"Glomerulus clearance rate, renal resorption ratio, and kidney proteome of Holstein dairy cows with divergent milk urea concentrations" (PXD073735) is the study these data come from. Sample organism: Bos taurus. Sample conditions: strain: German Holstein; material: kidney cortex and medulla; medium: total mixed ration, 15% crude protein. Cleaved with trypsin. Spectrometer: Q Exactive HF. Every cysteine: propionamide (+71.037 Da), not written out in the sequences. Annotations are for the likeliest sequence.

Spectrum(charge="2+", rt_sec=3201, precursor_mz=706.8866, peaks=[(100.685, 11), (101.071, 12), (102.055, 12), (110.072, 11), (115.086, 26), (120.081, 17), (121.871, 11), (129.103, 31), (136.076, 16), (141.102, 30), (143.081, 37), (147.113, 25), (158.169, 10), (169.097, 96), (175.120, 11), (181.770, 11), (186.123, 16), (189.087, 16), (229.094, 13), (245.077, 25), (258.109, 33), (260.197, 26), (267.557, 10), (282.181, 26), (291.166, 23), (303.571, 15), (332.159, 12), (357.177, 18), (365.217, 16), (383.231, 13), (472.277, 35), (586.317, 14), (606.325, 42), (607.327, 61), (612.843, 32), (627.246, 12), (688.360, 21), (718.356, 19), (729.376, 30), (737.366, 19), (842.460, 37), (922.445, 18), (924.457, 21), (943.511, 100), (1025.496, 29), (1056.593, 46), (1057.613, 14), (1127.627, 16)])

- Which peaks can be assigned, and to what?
  147.11	y1
260.20	y2
472.28	y4
586.32	y5
729.38	y6
842.46	y7
943.51	y8
1056.59	y9
1127.63	y10
612.84	y11^2
189.09	b2
357.18	b4
129.10	y1-H2O
924.46	b9-NH3
282.18	int PAI
383.23	int TPAI

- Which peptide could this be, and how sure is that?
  {"STPAITLE[+14.0157]NPDIK": "highly likely, 90%"}

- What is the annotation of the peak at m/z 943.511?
  The peak at m/z 943.511 belongs to y8, i.e. the last 8 residues (TLENPDIK), charge 1+.

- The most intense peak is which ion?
  The signal at m/z 943.511 is annotated y8: the last 8 residues (TLENPDIK), charge 1+.

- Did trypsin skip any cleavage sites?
  No site was missed.

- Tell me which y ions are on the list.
  y1, y2, y4, y5, y6, y7, y8, y9, y10 and y11.